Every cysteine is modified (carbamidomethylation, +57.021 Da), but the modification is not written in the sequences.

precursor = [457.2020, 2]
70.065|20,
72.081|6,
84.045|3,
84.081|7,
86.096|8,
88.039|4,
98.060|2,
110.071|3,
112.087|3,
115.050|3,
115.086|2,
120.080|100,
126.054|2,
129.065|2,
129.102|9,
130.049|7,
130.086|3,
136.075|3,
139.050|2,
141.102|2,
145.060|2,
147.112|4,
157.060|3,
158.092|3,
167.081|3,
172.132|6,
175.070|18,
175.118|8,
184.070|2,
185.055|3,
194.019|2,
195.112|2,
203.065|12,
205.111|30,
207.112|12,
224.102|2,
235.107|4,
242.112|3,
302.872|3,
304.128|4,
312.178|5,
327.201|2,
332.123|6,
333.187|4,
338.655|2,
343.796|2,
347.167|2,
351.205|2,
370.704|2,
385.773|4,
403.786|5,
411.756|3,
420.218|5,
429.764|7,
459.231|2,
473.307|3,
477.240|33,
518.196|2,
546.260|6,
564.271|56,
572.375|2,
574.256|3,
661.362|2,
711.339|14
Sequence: DSFSGSGTR (confident)
Modifications: none
Precursor mass error: -4.7 ppm
Backbone bonds with an ion: 6 of 8
Fragment assignments:
70.065|20 [?],
72.081|6 [?],
84.045|3 [?],
84.081|7 [?],
86.096|8 [?],
88.039|4 [a1],
98.060|2 [?],
110.071|3 [?],
112.087|3 [imm. R-17],
115.050|3 [?],
115.086|2 [?],
120.080|100 [imm. F],
126.054|2 [?],
129.065|2 [?],
129.102|9 [?],
130.049|7 [?],
130.086|3 [?],
136.075|3 [?],
139.050|2 [?],
141.102|2 [?],
145.060|2 [int(SG)],
147.112|4 [?],
157.060|3 [?],
158.092|3 [y1-17],
167.081|3 [?],
172.132|6 [?],
175.070|18 [a2],
175.118|8 [y1],
184.070|2 [?],
185.055|3 [b2-18],
194.019|2 [?],
195.112|2 [?],
203.065|12 [b2],
205.111|30 [?],
207.112|12 [int(SF-28)],
224.102|2 [?],
235.107|4 [int(SF)],
242.112|3 [?],
302.872|3 [?],
304.128|4 [?],
312.178|5 [?],
327.201|2 [?],
332.123|6 [b3-18],
333.187|4 [y3],
338.655|2 [?],
343.796|2 [?],
347.167|2 [y7-18^2],
351.205|2 [?],
370.704|2 [?],
385.773|4 [?],
403.786|5 [?],
411.756|3 [?],
420.218|5 [y4],
429.764|7 [?],
459.231|2 [y5-18],
473.307|3 [?],
477.240|33 [y5],
518.196|2 [?],
546.260|6 [y6-18],
564.271|56 [y6],
572.375|2 [?],
574.256|3 [?],
661.362|2 [?],
711.339|14 [y7]

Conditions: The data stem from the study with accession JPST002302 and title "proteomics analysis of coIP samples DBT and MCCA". The biological material was derived from Mus musculus. Experimental condition: genotype: wild type; treatment: anti-DBT antibody pull-down. Protease: trypsin. Fragmentation by HCD; spectra measured on Q Exactive.